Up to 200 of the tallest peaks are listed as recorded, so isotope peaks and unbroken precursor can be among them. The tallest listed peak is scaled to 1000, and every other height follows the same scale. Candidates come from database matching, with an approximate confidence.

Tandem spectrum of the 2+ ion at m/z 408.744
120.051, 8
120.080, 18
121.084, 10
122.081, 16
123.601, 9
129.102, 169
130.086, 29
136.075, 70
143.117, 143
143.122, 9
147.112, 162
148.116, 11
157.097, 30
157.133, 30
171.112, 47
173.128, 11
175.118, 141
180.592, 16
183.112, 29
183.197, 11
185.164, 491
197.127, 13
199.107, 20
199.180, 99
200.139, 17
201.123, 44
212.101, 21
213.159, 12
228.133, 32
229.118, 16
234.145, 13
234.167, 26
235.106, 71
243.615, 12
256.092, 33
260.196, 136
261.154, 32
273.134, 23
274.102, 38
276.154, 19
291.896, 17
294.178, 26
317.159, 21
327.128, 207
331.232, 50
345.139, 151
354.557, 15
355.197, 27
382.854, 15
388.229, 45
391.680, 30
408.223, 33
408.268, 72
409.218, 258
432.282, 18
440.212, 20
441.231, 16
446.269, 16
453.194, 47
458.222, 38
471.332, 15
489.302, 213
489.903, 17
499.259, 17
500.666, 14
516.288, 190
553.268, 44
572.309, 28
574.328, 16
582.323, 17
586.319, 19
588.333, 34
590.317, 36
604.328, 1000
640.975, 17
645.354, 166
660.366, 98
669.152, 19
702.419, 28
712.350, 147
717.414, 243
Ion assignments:
m/z 129.102: y1-H2O+
m/z 130.086: y1-NH3+
m/z 147.112: y1+
m/z 148.116: y1+ isotope
m/z 185.164: a2+
m/z 201.123: int. ID-CO
m/z 213.159: b2+
m/z 229.118: int. ID
m/z 256.092: int. DGT-H2O
m/z 260.196: y2+
m/z 274.102: int. DGT
m/z 331.232: y3+
m/z 345.139: int. DGTA
m/z 432.282: y4+
m/z 489.302: y5+
m/z 586.319: y6-H2O+
m/z 604.328: y6+
m/z 717.414: y7+
ID: VIDGTAIK
Conf.: 99%
Modifications: none | Molecular formula: C36H65N9O12 | Intensity explained: 50% | Cleavages seen: 7 of 7 | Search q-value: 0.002 | Protein match: DNA-directed RNA polymerase subunit beta'' (rpoC2, P56764) | Location: 13-20 | Taxon: Arabidopsis thaliana | Order not fixed by the main ion series: none

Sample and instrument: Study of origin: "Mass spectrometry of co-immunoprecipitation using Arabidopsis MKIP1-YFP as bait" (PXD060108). This sample is of Arabidopsis thaliana origin. Soluble leaf proteins immunoprecipitated with anti-YFP µMACS beads; TCA precipitation, microwave trypsin digestion, optional Phoenix cleanup; nanoAcquity C18 90-min gradient, Q Exactive DDA top12 HCD; MaxQuant. Experimental condition: strain: Col-0; extract: anti-YFP co-immunoprecipitate. The peptides come from proteins digested with trypsin. Acquisition instrument: Q Exactive. Fragment m/z values are singly charged equivalents where a charge could be assigned, and as recorded otherwise.